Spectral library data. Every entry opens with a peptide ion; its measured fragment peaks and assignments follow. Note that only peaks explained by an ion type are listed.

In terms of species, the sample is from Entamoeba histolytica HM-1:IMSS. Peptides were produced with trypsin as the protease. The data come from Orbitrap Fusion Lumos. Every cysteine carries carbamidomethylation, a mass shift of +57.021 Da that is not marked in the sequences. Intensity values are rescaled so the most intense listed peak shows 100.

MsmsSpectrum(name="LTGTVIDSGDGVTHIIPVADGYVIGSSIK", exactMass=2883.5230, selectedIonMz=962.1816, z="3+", mass=np.array([201.124, 213.160, 215.139, 239.114, 240.135, 242.114, 244.167, 254.150, 258.145, 260.125, 260.197, 268.167, 328.187, 343.162, 347.229, 355.197, 359.193, 371.229, 373.208, 444.283, 454.268, 472.278, 491.282, 567.351, 604.371, 653.359, 668.328, 677.337, 703.431, 923.525, 1038.547, 1093.081, 1109.578, 1141.583, 1150.594, 1207.134, 1207.636, 1256.668, 1305.706, 1335.695, 1418.790, 1531.873, 1668.943, 1769.968]), height=np.array([11, 7, 27, 5, 11, 12, 4, 11, 5, 8, 5, 5, 8, 14, 9, 24, 9, 5, 13, 11, 21, 11, 15, 6, 15, 6, 7, 7, 6, 16, 11, 14, 24, 5, 34, 22, 38, 9, 100, 11, 30, 10, 5, 5]), label=["int(TV)", "int(VI)", "b2", "int(TH)", "int(GTV-H2O)", "int(TGT-H2O)", "a3", "b3-H2O", "int(GTV)", "int(TGT)", "y2", "int(PVA)", "int(VID)", "int(VADG)", "y3", "b4-H2O", "int(TGTV)", "int(GTVI)", "b4", "a5", "b5-H2O", "b5", "y5", "b6-H2O", "y6", "y13^2", "b14-H2O^2", "b14^2", "y7", "y9", "y10", "y22^2", "y11", "y23-H2O^2", "y23^2", "y24^2", "y24^2 iso1", "y25^2", "y13", "y27^2", "y14", "y15", "y16", "y17"])
Probability: 0.99

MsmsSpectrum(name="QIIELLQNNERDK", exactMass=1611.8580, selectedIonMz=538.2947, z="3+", mass=np.array([199.181, 214.155, 215.139, 224.139, 225.124, 227.175, 242.150, 243.134, 262.139, 337.223, 338.207, 355.234, 356.218, 388.189, 418.242, 443.212, 443.705, 452.217, 466.266, 500.248, 508.760, 529.271, 532.290, 547.284, 556.789, 565.302, 579.350, 620.818, 629.823, 661.326, 686.364, 692.436, 758.343, 775.369, 885.417, 886.401, 903.427, 999.489, 1016.511, 1112.559, 1129.595, 1258.643]), height=np.array([27, 85, 68, 29, 18, 12, 31, 100, 9, 12, 20, 7, 37, 8, 14, 16, 30, 26, 58, 7, 65, 7, 48, 16, 8, 72, 74, 44, 83, 33, 68, 18, 26, 100, 10, 50, 97, 10, 47, 10, 22, 9]), label=["int(II-CO)", "a2", "int(IE-CO)", "b2-H2O", "b2-NH3", "int(II)", "b2", "int(IE)", "y2", "b3-H2O", "b3-NH3", "b3", "int(IIE)", "y6^2", "y3", "y7-H2O^2", "y7-NH3^2", "y7^2", "b4-H2O", "y8-NH3^2", "y8^2", "y4-H2O", "precursor-H2O^3", "y4", "y9-NH3^2", "y9^2", "b5-H2O", "y10-H2O^2", "y10^2", "y5", "y11^2", "b6-H2O", "y6-NH3", "y6", "y7-H2O", "y7-NH3", "y7", "y8-NH3", "y8", "y9-NH3", "y9", "y10"])
Probability: 0.99

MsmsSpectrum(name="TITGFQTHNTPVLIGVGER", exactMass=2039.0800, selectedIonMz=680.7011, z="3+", mass=np.array([158.092, 159.076, 171.113, 175.119, 185.165, 187.071, 187.144, 197.128, 213.160, 215.139, 239.114, 252.109, 286.140, 316.186, 344.156, 353.157, 361.183, 434.204, 454.202, 460.251, 517.274, 630.357, 646.361, 696.883, 743.441, 751.909, 752.406, 760.911, 834.447, 842.508, 854.450, 862.957, 863.461, 904.473, 904.972, 913.481, 939.561, 1040.611, 1083.521, 1101.532, 1137.630, 1154.651, 1291.709, 1392.758]), height=np.array([2, 2, 3, 8, 2, 3, 100, 3, 2, 21, 3, 2, 2, 2, 2, 2, 5, 2, 2, 2, 23, 15, 3, 2, 14, 2, 3, 2, 3, 3, 2, 3, 4, 6, 8, 24, 26, 8, 4, 2, 2, 14, 7, 5]), label=["y1-NH3", "int(TG)", "int(IG)", "y1", "int(VL-CO)", "int(GE)", "a2", "b2-H2O", "int(VL)", "b2", "int(TH)", "int(HN)", "int(VGE)", "b3", "y3-NH3", "int(THN)", "y3", "int(TGFQ)", "int(THNT)", "y4", "y5", "y6", "y12^2", "y13^2", "y7", "y14-H2O^2", "y14-NH3^2", "y14^2", "y15^2", "y8", "y16-NH3^2", "y16^2", "y16^2 iso1", "y17-H2O^2", "y17-NH3^2", "y17^2", "y9", "y10", "b10-H2O", "b10", "y11-NH3", "y11", "y12", "y13"])
Probability: 0.99

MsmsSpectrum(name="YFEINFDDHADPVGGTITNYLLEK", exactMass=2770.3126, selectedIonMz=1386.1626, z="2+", mass=np.array([197.128, 215.139, 216.098, 227.175, 243.134, 250.118, 258.145, 276.155, 277.118, 277.155, 278.113, 283.144, 311.139, 324.131, 329.182, 379.161, 389.240, 391.197, 412.219, 439.158, 440.182, 492.245, 502.323, 553.265, 665.386, 667.310, 779.429, 814.376, 864.449, 880.477, 880.882, 889.886, 929.400, 993.560, 1044.421, 1044.964, 1053.010, 1053.982, 1094.609, 1110.037, 1135.499, 1136.005, 1151.632, 1153.495, 1166.574, 1181.487, 1208.652, 1224.531, 1225.537, 1231.094, 1231.593, 1252.525, 1349.540, 1350.535, 1367.552, 1377.163, 1377.655, 1404.772, 1464.601, 1519.802, 1535.680, 1536.682, 1563.673, 1590.836, 1620.692, 1677.718, 1727.895, 1760.763, 1778.776, 1779.766, 1842.929, 1873.842, 1874.831, 1891.847, 1957.954, 1958.948, 2105.016, 2106.955, 2219.062, 2269.996, 2270.999, 2383.075, 2384.086]), height=np.array([5, 7, 8, 4, 6, 4, 20, 25, 7, 6, 6, 27, 31, 6, 5, 12, 41, 6, 5, 5, 49, 7, 31, 9, 21, 6, 16, 6, 6, 27, 7, 4, 8, 7, 7, 5, 5, 5, 5, 8, 11, 16, 9, 11, 7, 24, 32, 7, 7, 4, 7, 25, 10, 10, 100, 8, 24, 88, 5, 21, 6, 7, 30, 17, 7, 6, 16, 7, 7, 8, 8, 5, 6, 11, 9, 12, 4, 8, 7, 6, 10, 6, 11]), label=["int(PV)", "int(TI)", "int(TN)", "int(LL)", "int(EI)", "int(NY-CO)", "y2-H2O", "y2", "int(FE)", "int(YL)", "int(NY)", "a2", "b2", "int(DHA)", "int(ITN)", "int(TNY)", "y3", "int(NYL)", "int(PVGGT)", "int(DDHA)", "b3", "int(ITNY)", "y4", "b4", "y5", "b5", "y6", "b6", "y16^2", "y7", "b16-H2O^2", "b16^2", "b7", "y8", "b8", "b19-H2O^2", "y19^2", "b19^2", "y9", "y20^2", "b20^2", "b20^2 iso1", "y10", "a9", "y21^2", "b9", "y11", "a10", "a10 iso1", "y22^2", "y22^2 iso1", "b10", "b11-H2O", "b11-NH3", "b11", "precursor-H2O^2", "precursor-NH3^2", "y13", "b12", "y14", "a13", "a13 iso1", "b13", "y15", "b14", "b15", "y16", "b16-H2O", "b16", "b16 iso1", "y17", "b17-H2O", "b17-NH3", "b17", "y18", "y18 iso1", "y19", "b19", "y20", "b20", "b20 iso1", "b21", "b21 iso1"])
Probability: 0.99